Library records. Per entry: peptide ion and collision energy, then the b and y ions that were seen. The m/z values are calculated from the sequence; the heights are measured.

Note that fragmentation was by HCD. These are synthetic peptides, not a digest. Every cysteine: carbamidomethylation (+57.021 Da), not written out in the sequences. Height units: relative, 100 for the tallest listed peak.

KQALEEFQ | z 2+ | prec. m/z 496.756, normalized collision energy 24
147.076=100 y1+
257.161=3 b2+
294.145=42 y2+
328.198=7 b3+
350.187=3 b6++
423.187=7 y3+
423.721=4 b7++
441.282=18 b4+
552.230=8 y4+
570.325=18 b5+
665.314=4 y5+
699.367=49 b6+
736.351=3 y6+
846.436=78 b7+

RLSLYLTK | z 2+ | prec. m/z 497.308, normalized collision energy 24
147.113=49 y1+
248.160=68 y2+
317.190=3 b5++
361.245=12 y3+
373.732=7 b6++
424.255=12 b7++
470.309=10 b4+
524.308=6 y4+
633.372=45 b5+
637.392=2 y5+
724.424=3 y6+
746.456=100 b6+
837.508=4 y7+
847.504=62 b7+

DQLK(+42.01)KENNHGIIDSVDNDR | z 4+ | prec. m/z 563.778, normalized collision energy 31
175.119=9 y1+
244.093=17 b2+
260.112=2 y4++
290.146=4 y2+
309.646=2 y5++
357.177=5 b3+
404.189=25 y3+
519.216=100 y4+
527.282=5 b4+
545.609=2 b14+++
575.286=4 b9++
603.797=20 b10++
618.284=9 y5+
660.339=22 b11++
705.316=8 y6+
716.881=12 b12++
774.394=24 b13++
817.910=16 b14++
820.343=5 y7+
1012.506=1 b8+

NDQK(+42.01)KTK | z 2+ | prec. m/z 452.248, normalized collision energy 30
147.113=64 y1+
230.077=43 b2+
248.160=67 y2+
337.713=43 y5++
358.136=13 b3+
376.255=17 y3+
395.227=100 y6++
528.241=15 b4+
546.361=52 y4+
674.420=59 y5+
757.384=16 b6+
789.446=46 y6+

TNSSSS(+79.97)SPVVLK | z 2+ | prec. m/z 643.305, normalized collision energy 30
147.113=51 y1+
216.098=100 b2+
260.197=57 y2+
303.130=27 b3+
359.265=26 y3+
492.244=12 y9++
555.386=32 y5+
592.782=7 y11++
642.419=21 y6+
809.417=17 y7+
896.449=24 y8+
983.481=29 y9+
1070.513=66 y10+

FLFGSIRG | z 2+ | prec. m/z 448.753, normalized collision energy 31
261.160=11 b2+
318.677=1 y6++
345.224=1 y3+
432.257=4 y4+
489.278=31 y5+
636.346=100 y6+
749.430=10 y7+

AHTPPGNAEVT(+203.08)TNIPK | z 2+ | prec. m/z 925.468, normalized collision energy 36
147.113=7 y1+
209.103=100 b2+
244.166=76 y2+
310.151=64 b3+
357.250=4 y3+
438.204=1 b9++
572.340=2 y5+
770.896=15 y13++
875.401=2 b9+
974.469=3 b10+
1443.733=2 y12+

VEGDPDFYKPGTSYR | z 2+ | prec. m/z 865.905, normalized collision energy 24
229.118=7 b2+
401.167=7 b4+
613.246=4 b6+
665.825=100 y11++
680.336=32 y6+
751.849=18 y13++
760.315=4 b7+
808.431=7 y7+
816.370=7 y14++
923.378=7 b8+
971.495=7 y8+
1051.473=7 b9+
1118.563=7 y9+
1330.643=11 y11+

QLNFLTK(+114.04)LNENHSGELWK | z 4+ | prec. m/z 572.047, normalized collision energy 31
147.113=24 y1+
242.150=11 b2+
288.163=2 y4++
333.192=15 y2+
356.193=7 b3+
360.190=1 y6++
428.719=7 y7++
446.276=8 y3+
485.741=12 y8++
503.261=17 b4+
523.599=23 y12+++
550.262=8 y9++
551.950=9 b13+++
557.281=51 y13+++
575.319=2 y4+
594.976=22 y14+++
607.283=76 y10++
616.345=6 b5+
632.340=15 y5+
643.999=8 y15+++
658.354=2 b10++
663.826=100 y11++
682.013=5 y16+++
717.393=5 b6+
719.372=31 y6+
719.708=4 y17+++
784.894=37 y12++
827.421=9 b13++
835.418=51 y13++
856.431=9 y7+
891.960=16 y14++
965.495=5 y15++
970.474=7 y8+
1099.517=2 y9+
1213.560=5 y10+
1326.644=3 y11+

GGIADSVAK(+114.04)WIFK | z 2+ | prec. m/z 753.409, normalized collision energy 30
115.050=1 b2+
147.113=33 y1+
228.134=68 b3+
294.181=50 y2+
299.171=40 b4+
407.265=20 y3+
414.198=15 b5+
501.230=10 b6+
503.298=4 y7++
546.814=6 y8++
593.345=53 y4+
600.299=10 b7+
604.327=7 y9++
639.846=25 y10++
671.336=13 b8+
696.388=22 y11++
724.898=5 y12++
835.482=46 y5+
906.520=100 y6+
913.474=9 b9+
1005.588=34 y7+
1092.620=50 y8+
1099.553=8 b10+
1207.647=65 y9+
1212.637=9 b11+
1278.684=41 y10+
1359.706=3 b12+

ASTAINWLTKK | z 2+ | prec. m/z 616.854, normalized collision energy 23
147.113=18 y1+
159.076=7 b2+
260.124=7 b3+
275.208=8 y2+
331.161=31 b4+
376.255=30 y3+
444.245=15 b5+
487.295=22 y8++
489.340=8 y4+
537.819=100 y9++
581.335=49 y10++
675.419=20 y5+
789.462=71 y6+
857.452=5 b8+
902.546=55 y7+
973.583=36 y8+
1074.631=22 y9+

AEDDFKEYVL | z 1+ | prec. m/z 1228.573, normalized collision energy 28
201.087=6 b2+
316.114=3 b3+
431.141=24 b4+
578.209=42 b5+
651.371=20 y5+
706.304=24 b6+
835.347=97 b7+
913.467=4 y7+
998.410=93 b8+
1028.494=5 y8+
1097.479=100 b9+